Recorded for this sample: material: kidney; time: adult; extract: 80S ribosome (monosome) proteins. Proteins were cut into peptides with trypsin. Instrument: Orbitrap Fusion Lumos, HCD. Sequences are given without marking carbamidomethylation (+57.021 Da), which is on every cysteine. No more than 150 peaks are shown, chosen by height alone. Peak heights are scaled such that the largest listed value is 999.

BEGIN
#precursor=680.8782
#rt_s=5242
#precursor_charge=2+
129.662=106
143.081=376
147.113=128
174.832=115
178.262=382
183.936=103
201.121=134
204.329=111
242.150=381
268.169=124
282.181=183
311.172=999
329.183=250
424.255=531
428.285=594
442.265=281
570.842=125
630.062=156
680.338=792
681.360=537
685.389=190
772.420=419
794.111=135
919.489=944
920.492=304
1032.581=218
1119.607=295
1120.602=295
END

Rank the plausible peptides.
[+43.0058]-VVSLFSEQPLAK [0.90]

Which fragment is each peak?
- 147.113: y1
- 428.285: y4
- 685.389: y6
- 772.420: y7
- 919.489: y8
- 1032.581: y9
- 1119.607: y10
- 143.081: b1
- 242.150: b2
- 329.183: b3
- 442.265: b4
- 201.121: y2-NH3
- 311.172: b3-H2O
- 424.255: b4-H2O
- 282.181: int. PLA
- 920.492: y8+i
- 1120.602: y10+i

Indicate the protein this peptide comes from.
Small ribosomal subunit protein mS33 (Mrps33, Q9D2R8), residues 33 to 44.